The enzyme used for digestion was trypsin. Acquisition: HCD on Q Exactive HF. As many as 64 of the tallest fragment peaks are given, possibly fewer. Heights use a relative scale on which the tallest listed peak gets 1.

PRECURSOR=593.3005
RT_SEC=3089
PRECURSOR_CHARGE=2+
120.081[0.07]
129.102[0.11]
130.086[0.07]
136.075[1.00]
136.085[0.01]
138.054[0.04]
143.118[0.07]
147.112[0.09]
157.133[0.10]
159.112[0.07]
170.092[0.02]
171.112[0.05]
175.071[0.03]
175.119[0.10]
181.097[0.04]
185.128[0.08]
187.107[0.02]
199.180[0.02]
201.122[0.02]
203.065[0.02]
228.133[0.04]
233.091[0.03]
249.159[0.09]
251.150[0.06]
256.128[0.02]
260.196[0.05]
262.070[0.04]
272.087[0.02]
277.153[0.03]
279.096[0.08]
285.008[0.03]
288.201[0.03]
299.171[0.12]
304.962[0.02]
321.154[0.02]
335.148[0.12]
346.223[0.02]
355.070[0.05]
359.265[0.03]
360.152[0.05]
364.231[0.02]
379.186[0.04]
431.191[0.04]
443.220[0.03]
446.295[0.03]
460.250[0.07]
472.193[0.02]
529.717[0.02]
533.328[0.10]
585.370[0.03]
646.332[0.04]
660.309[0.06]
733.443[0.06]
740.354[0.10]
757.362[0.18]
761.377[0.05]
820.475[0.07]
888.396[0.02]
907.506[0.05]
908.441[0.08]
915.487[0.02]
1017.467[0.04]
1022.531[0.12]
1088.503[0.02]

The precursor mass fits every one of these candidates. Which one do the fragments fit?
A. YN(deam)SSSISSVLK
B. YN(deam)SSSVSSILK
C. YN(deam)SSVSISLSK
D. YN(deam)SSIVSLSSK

YN(deam)SSSISSVLK, option A.

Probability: 99%
Fragment matches:
  129.102 y1-H2O
  130.086 y1-NH3
  136.075 immonium Y
  147.112 y1
  159.112 int(SV-CO)
  175.071 int(SS)
  187.107 int(SV)
  201.122 int(SI)
  203.065 int(N(deam)S)
  260.196 y2
  262.070 b2-NH3
  279.096 b2
  359.265 y3
  446.295 y4
  533.328 y5
  733.443 y7
  820.475 y8
  907.506 y9
  1022.531 y10